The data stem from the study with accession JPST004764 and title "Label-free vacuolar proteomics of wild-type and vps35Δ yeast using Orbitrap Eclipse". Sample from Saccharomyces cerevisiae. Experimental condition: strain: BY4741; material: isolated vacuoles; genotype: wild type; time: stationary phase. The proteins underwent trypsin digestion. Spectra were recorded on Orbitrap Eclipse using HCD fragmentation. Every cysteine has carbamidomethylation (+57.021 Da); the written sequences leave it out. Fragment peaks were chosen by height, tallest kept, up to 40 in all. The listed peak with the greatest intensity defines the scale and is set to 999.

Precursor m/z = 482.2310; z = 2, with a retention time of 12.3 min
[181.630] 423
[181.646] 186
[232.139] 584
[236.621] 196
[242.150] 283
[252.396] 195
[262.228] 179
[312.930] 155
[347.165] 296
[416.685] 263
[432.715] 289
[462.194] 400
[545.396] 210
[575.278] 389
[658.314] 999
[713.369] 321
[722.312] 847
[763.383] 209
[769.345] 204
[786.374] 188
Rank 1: LQM(ox)LDDGR - 99%
Elemental formula: C38H66N12O15S; Intensity explained: 62%; Bonds covered: 5 of 7; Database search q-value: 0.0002; Measured neutral mass: 962.447 Da; Order not fixed by the main ion series: L1-Q2, G7-R8
Fragment matches: {"y2": 232.139, "b2": 242.150, "y3": 347.165, "y7-H2O++": 416.685, "y4": 462.194, "y5": 575.278, "y6-CH4SO": 658.314, "y6": 722.312, "y7-CH4SO": 786.374}